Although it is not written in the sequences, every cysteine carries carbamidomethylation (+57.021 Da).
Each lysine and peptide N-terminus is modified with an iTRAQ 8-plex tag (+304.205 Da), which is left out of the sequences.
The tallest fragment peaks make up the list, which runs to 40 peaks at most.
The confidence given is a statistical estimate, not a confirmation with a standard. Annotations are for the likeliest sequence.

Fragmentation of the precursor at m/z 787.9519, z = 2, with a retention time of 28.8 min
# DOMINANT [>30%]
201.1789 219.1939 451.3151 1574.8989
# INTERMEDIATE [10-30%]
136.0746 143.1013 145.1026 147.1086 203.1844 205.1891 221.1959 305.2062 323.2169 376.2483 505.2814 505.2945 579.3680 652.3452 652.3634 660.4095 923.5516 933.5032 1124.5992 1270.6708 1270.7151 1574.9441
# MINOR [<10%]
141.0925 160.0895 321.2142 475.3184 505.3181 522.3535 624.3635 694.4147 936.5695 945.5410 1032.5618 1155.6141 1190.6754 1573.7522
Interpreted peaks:
- y(1) +K, 451.3151
- y(5), 923.5516
- b(1) +A, 376.2483
- b(2) +E, 505.2945
- b(3) +F, 652.3634
- b(7), 1124.5992
- a(3), 624.3635
- precursor, 1574.8989
- int(FPIF), 505.2814
Leading candidate: AEFPIFDK (confidence 90%)
Formula: C61[13C]14H115N15[15N]2O19 | Explained intensity: 37% | Order not fixed by the main ion series: P4-D7

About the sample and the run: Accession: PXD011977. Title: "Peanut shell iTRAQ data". The sample was sourced from Arachis hypogaea. The sample: run type: fraction series; material: shell; extract: high-pH reversed-phase peptide fraction; itraq channels: mixed treatment conditions. Peptides were generated by digestion with trypsin. Measurements were performed with TripleTOF 5600 as the instrument.